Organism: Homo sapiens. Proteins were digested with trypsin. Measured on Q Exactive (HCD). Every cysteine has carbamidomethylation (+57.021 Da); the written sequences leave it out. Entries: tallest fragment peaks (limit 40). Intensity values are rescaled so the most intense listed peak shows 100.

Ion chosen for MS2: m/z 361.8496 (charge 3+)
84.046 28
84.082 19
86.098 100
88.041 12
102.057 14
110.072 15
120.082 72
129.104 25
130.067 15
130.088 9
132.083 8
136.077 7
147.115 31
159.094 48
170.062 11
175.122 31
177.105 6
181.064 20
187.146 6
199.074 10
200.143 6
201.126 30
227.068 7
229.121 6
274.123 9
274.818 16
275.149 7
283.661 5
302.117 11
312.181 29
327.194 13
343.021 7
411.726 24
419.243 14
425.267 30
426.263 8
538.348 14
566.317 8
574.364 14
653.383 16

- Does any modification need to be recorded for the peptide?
  None.

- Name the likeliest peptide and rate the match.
  EDWDIIHR
Assignment confidence: confident
Could also be: n/a

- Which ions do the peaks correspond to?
  84.046 is immonium E-H2O, 86.098 is immonium L/I, 88.041 is immonium D, 102.057 is a1+, 110.072 is immonium H, 159.094 is immonium W, 175.122 is y1+, 201.126 is internal DI-CO, 227.068 is b2-H2O+, 229.121 is internal DI, 274.123 is internal DW-CO, 302.117 is internal DW, 312.181 is y2+, 327.194 is y5++, 411.726 is y6-NH3++, 425.267 is y3+, 538.348 is y4+, 653.383 is y5+

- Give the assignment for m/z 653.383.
  The peak at m/z 653.383 is y5+: the last 5 residues (DIIHR), charge 1+.

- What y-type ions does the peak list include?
  y1, y2, y3, y4 and y5.

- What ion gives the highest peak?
  m/z 86.098 is due to immonium L/I, that is, the immonium ion of leucine or isoleucine.

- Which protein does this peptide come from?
  Peroxisomal multifunctional enzyme type 2 (HSD17B4, P51659), residues 114 to 121.